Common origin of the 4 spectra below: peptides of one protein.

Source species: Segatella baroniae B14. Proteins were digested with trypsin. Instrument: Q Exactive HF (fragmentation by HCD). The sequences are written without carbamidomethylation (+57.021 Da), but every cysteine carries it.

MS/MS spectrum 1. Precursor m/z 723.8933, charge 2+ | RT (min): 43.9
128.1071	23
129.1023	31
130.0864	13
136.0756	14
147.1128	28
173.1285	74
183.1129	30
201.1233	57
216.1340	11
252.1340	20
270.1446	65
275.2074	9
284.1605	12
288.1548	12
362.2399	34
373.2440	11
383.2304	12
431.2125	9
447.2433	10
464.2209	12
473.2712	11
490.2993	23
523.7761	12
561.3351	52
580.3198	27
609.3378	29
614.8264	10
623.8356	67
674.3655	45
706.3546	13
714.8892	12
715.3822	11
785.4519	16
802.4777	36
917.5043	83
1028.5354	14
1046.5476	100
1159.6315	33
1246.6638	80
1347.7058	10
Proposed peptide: VTSLEDQLAQSKK
P(correct): 99%
Lower-ranked matches: nothing close
Interpreted peaks:
- y(1)-H2O, 129.1023
- y(1)-NH3, 130.0864
- y(1), 147.1128
- a(2), 173.1285
- b(2)-H2O, 183.1129
- b(2), 201.1233
- internal SK, 216.1340
- b(3)-H2O, 270.1446
- y(2), 275.2074
- b(3), 288.1548
- y(3), 362.2399
- b(4)-H2O, 383.2304
- internal TSLE, 431.2125
- y(4)-NH3, 473.2712
- y(4), 490.2993
- y(9)²⁺, 523.7761
- y(5), 561.3351
- y(10)²⁺, 580.3198
- y(11)-H2O²⁺, 614.8264
- y(11)²⁺, 623.8356
- y(12)²⁺, 674.3655
- p-H2O²⁺, 714.8892
- p-NH3²⁺, 715.3822
- y(7)-NH3, 785.4519
- y(7), 802.4777
- y(8), 917.5043
- y(9)-H2O, 1028.5354
- y(9), 1046.5476
- y(10), 1159.6315
- y(11), 1246.6638
- y(12), 1347.7058

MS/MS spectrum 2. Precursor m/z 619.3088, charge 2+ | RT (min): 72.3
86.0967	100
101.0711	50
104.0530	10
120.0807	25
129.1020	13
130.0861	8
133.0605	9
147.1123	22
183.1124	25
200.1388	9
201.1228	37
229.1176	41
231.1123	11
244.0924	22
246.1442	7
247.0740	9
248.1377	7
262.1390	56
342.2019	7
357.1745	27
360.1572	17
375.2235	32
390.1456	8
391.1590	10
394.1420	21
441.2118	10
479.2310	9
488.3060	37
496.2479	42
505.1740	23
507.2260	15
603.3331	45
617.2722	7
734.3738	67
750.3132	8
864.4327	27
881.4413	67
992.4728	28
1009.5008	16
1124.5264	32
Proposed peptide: LDQFMDLIDK
P(correct): 99%
Lower-ranked matches: nothing close
Interpreted peaks:
- imm. L/I, 86.0967
- imm. Q, 101.0711
- imm. M, 104.0530
- imm. F, 120.0807
- y(1)-H2O, 129.1020
- y(1)-NH3, 130.0861
- y(1), 147.1123
- a(2), 201.1228
- b(2), 229.1176
- internal DQ, 244.0924
- internal MD, 247.0740
- y(2), 262.1390
- internal DLI, 342.2019
- b(3), 357.1745
- internal MDL, 360.1572
- y(3), 375.2235
- internal DQF, 391.1590
- internal FMD, 394.1420
- y(4), 488.3060
- y(8)-H2O²⁺, 496.2479
- internal FMDL, 507.2260
- y(5), 603.3331
- b(5)-H2O, 617.2722
- y(6), 734.3738
- b(6), 750.3132
- y(7), 881.4413
- y(8)-NH3, 992.4728
- y(8), 1009.5008
- y(9), 1124.5264

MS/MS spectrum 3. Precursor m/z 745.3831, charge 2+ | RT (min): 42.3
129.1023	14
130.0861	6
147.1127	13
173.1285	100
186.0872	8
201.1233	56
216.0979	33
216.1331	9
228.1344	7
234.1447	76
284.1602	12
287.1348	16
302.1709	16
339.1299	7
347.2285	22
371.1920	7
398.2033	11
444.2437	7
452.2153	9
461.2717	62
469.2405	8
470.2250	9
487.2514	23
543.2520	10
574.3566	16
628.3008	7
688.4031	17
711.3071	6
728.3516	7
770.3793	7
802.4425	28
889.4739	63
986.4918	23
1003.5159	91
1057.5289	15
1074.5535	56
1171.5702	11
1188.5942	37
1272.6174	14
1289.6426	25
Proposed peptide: SLTNANSNNINISK
P(correct): 99%
Lower-ranked matches: nothing close
Interpreted peaks:
- y(1)-H2O, 129.1023
- y(1)-NH3, 130.0861
- y(1), 147.1127
- a(2), 173.1285
- internal NA, 186.0872
- b(2), 201.1233
- internal TN, 216.0979
- y(2)-H2O, 216.1331
- internal NI, 228.1344
- y(2), 234.1447
- b(3)-H2O, 284.1602
- internal TNA, 287.1348
- b(3), 302.1709
- y(3), 347.2285
- b(4)-H2O, 398.2033
- y(4)-NH3, 444.2437
- y(4), 461.2717
- b(5)-H2O, 469.2405
- b(5)-NH3, 470.2250
- b(5), 487.2514
- y(5), 574.3566
- y(6), 688.4031
- y(7), 802.4425
- y(8), 889.4739
- y(9)-NH3, 986.4918
- y(9), 1003.5159
- y(10)-NH3, 1057.5289
- y(10), 1074.5535
- y(11)-NH3, 1171.5702
- y(11), 1188.5942
- y(12)-NH3, 1272.6174
- y(12), 1289.6426

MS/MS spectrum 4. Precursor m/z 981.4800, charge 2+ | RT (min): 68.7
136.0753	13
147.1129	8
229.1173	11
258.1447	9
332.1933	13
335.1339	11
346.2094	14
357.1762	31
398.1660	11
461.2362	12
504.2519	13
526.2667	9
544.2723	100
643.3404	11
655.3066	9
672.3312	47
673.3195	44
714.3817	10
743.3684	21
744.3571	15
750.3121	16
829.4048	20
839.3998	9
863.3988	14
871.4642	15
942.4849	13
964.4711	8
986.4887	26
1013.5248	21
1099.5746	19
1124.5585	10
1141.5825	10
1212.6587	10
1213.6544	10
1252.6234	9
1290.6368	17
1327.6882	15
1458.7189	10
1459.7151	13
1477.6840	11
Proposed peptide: LDQFMDLIDKAPNDAQK
P(correct): 99%
Lower-ranked matches: nothing close
Interpreted peaks:
- y(1), 147.1129
- b(2), 229.1173
- y(2)-NH3, 258.1447
- y(3), 346.2094
- b(3), 357.1762
- internal APND, 398.1660
- y(4), 461.2362
- b(4), 504.2519
- y(6)-NH3, 655.3066
- y(6), 672.3312
- y(7), 743.3684
- b(6), 750.3121
- b(7), 863.3988
- y(8), 871.4642
- y(9), 986.4887
- y(10), 1099.5746
- y(11), 1212.6587
- y(11) M+1, 1213.6544
- b(11), 1290.6368
- y(12), 1327.6882
- y(13), 1458.7189
- y(13) M+1, 1459.7151
Further peaks fit a co-eluting peptide: GNYMDLQQAIDAVPDGQK (2+, m/z 981.97): y(3) 332.1933, b(3) 335.1339, y(5) 544.2723, y(6) 643.3404, y(7) 714.3817, y(8) 829.4048, y(9) 942.4849, y(10) 1013.5248, y(11) 1141.5825

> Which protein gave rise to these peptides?
OmpA family protein (PBR_0350, D8DY01).

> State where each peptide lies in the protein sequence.
VTSLEDQLAQSKK (55-67), SLTNANSNNINISK (79-92), LDQFMDLIDK (270-279), LDQFMDLIDKAPNDAQK (270-286).

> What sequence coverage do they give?
15% (44 of 286 residues).